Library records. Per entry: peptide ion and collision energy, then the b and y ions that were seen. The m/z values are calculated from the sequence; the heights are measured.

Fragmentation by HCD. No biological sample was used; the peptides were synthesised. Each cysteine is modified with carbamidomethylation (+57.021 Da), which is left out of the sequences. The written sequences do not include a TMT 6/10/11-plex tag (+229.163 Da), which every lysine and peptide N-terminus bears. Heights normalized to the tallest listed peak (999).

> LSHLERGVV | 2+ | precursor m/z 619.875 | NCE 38
340.72	250	b4++
343.25	749	b1
405.24	500	b5++
430.28	999	y4
483.29	749	b6++
511.80	375	b7++
561.34	375	b8++
567.35	999	b3
672.40	250	y6
680.43	500	b4
809.47	624	b5
896.49	999	y8

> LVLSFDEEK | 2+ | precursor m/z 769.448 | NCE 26
343.25	999	b1
376.28	480	y1
442.32	989	b2
505.32	320	y2
555.41	709	b3
634.36	849	y3
642.44	300	b4
749.39	260	y4
789.51	110	b5
896.46	230	y5
904.53	559	b6
983.49	559	y6
1033.58	140	b7
1096.57	509	y7
1162.62	160	b8
1195.64	420	y8

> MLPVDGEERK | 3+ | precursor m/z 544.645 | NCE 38
266.69	130	y2++
331.21	420	y3++
361.21	300	b1
376.28	340	y1
424.25	999	y5++
474.29	529	b2
481.76	20	y6++
579.82	310	y8++
636.36	180	y9++
785.44	300	b5
842.46	50	b6
847.48	40	y5
971.51	40	b7
1158.63	50	y8

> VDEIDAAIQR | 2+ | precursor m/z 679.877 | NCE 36
175.12	340	y1
303.18	60	y2
329.24	160	b1
416.26	30	y3
444.27	330	b2
487.30	40	y4
558.34	999	y5
573.31	230	b3
673.36	90	y6
686.39	110	b4
786.45	120	y7
801.42	769	b5
872.46	310	b6
915.49	350	y8
943.49	549	b7
1030.52	280	y9
1056.58	170	b8
1184.64	110	b9

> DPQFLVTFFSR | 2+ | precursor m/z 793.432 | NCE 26
175.12	80	y1
262.15	10	y2
345.20	999	b1
409.22	20	y3
442.25	10	b2
556.29	20	y4
570.31	40	b3
621.34	40	y10++
657.34	60	y5
717.38	50	b4
756.40	40	y6
830.46	80	b5
869.49	50	y7
929.53	100	b6
1016.56	40	y8
1030.58	40	b7
1177.65	30	b8
1241.67	639	y10
1324.71	20	b9
1411.75	40	b10

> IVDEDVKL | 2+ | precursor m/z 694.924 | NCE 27
343.25	979	b1
442.32	380	b2
489.36	210	y2
523.80	40	y7++
557.35	939	b3
588.43	999	y3
629.38	769	b7++
703.46	100	y4
801.42	500	b5
832.50	360	y5
900.49	70	b6
947.52	130	y6
1046.59	260	y7